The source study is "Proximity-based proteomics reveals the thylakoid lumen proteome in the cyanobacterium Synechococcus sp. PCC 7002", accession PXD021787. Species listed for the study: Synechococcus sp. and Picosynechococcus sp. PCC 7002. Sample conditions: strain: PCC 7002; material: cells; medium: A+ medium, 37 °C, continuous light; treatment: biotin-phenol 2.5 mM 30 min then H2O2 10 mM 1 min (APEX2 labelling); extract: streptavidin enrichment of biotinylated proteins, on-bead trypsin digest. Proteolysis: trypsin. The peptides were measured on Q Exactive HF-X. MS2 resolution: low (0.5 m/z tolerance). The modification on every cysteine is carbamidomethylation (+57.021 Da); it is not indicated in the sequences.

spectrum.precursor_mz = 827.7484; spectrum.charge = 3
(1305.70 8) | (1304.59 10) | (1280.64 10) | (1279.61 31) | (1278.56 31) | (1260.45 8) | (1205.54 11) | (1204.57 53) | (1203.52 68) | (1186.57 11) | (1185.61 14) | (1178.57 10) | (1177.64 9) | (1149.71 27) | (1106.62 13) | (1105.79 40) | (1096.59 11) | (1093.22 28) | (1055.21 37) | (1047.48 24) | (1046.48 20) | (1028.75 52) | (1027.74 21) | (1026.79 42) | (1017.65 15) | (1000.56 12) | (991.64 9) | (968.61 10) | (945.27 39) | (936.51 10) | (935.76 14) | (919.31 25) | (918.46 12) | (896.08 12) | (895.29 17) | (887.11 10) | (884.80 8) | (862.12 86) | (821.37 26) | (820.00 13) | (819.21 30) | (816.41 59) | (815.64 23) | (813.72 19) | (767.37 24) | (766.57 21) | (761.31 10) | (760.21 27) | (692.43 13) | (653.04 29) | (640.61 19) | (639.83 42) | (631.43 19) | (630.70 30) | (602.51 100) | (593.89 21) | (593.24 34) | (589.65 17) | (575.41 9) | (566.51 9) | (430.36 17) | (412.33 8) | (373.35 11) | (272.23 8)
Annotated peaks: [(272.23, "y2 +PR"), (373.35, "y3 +T"), (430.36, "y4 +G"), (593.24, "y5 +Y"), (692.43, "y6 +V"), (821.37, "y7 +E"), (991.64, "y9 +GI"), (1203.52, "y11 +PD"), (602.51, "y11++"), (1304.59, "y12 +T"), (653.04, "y12++"), (1177.64, "b10"), (1278.56, "b11 +T"), (639.83, "b11++"), (895.29, "b16++"), (945.27, "b17++ +V"), (1026.79, "b18++ +Y"), (1055.21, "b19++ +G"), (1105.79, "b20++ +T"), (412.33, "y4-H2O"), (1260.45, "b11-H2O"), (1017.65, "b18-H2O++"), (1096.59, "b20-H2O++"), (1204.57, "y11 13C"), (1305.70, "y12 13C")]
Possible identities:
* VSHSLTEYFLTPDGIEVYGTPR 0.90
Formula: C113H169N27O36; Precursor mass error: +0.4 ppm; Cleavages seen: 9 of 21; Measured neutral mass: 2480.223 Da; Stretches of unproven order: V1-L10, P12-D13, G14-I15, P21-R22